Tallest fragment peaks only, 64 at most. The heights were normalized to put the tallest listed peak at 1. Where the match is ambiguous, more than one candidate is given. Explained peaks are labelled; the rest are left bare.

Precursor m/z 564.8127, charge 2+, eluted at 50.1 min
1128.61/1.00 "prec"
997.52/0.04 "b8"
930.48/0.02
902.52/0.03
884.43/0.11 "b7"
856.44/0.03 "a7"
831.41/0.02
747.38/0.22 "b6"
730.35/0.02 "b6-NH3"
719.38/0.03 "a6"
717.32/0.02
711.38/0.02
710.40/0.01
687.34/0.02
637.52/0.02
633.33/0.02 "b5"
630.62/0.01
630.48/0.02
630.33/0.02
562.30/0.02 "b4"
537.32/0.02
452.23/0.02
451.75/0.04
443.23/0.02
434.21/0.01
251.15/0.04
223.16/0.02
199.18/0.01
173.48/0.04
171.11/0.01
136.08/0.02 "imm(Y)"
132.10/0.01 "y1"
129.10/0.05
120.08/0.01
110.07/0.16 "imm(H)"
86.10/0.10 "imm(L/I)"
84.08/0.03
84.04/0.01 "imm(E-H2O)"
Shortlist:
#1 RLYEANHLI, probability 0.98
Modifications: none
Formula: C51H81N15O14
Precursor mass error: +1.9 ppm
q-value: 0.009
Source protein: Kelch-like protein 28 (KLHL28, Q9NXS3)
Measured neutral mass: 1127.611 Da
Stretches of unproven order: R1-E4

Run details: The sample was prepared from Homo sapiens. Sample conditions: run type: fraction series; strain: SK-N-MC expressing HLA-A*02:01; material: cells; health: Ewing sarcoma; treatment: untreated; extract: HLA class I peptides (bb7.2 immunoprecipitation); fraction: 10. The analysis was done without digesting the sample with a protease. MS/MS acquired on Orbitrap Fusion.